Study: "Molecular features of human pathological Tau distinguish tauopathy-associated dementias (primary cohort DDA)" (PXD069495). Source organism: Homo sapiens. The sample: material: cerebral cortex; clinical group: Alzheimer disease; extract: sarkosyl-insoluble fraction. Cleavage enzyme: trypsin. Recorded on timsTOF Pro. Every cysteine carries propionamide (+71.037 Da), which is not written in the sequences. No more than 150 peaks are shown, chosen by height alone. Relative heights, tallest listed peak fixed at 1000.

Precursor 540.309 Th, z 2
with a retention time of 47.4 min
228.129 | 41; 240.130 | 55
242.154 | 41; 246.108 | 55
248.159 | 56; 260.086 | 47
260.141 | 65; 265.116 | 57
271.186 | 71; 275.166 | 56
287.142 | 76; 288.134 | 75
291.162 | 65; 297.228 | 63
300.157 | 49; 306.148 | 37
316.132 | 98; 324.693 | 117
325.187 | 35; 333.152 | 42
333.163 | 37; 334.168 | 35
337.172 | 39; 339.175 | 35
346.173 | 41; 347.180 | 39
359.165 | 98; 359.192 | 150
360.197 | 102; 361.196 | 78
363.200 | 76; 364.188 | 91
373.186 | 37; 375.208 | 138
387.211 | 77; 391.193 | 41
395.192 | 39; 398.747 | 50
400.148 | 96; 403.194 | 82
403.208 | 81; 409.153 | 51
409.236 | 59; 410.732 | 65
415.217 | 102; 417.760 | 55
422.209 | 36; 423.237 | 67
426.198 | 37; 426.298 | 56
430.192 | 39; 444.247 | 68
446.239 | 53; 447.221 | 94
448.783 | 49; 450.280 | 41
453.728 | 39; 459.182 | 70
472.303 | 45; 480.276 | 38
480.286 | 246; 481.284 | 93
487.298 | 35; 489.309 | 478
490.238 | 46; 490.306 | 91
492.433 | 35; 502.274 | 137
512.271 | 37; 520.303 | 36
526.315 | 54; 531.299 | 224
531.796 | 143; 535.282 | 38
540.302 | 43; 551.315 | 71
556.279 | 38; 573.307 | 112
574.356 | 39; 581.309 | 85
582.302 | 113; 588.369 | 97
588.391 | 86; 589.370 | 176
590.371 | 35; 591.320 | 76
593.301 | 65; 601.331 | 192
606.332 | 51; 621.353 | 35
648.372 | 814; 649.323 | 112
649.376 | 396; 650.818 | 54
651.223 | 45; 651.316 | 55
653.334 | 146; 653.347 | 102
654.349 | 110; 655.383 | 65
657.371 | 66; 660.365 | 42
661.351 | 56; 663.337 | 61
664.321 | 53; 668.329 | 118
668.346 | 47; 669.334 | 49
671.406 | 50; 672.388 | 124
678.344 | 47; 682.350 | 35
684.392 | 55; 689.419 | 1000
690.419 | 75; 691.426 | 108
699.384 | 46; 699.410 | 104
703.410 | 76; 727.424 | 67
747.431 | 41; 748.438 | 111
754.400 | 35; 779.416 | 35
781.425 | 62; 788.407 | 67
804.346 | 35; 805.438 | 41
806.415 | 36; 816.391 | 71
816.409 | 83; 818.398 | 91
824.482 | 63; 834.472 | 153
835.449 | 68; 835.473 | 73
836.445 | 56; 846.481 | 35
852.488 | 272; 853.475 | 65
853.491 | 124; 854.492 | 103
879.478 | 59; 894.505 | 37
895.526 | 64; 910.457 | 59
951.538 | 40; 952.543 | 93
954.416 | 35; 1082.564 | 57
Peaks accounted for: 248.159 = y2, 489.309 = y4, 588.369 = y5, 689.419 = y6, 852.488 = y7, 391.193 = b4, 591.320 = b6, 359.192 = y3-NH3, 671.406 = y6-H2O, 672.388 = y6-NH3, 834.472 = y7-H2O, 835.449 = y7-NH3, 373.186 = b4-H2O, 573.307 = b6-H2O, 531.299 = parent-H2O++, 364.188 = int. YTV, 531.796 = parent-H2O++ iso1, 690.419 = y6 iso1, 835.473 = y7-H2O iso1, 836.445 = y7-NH3 iso1, 853.491 = y7 iso1, 854.492 = y7 iso2
Peptide call: GGIYTVLQTK (0.50); GGIYTVIQTK (0.50)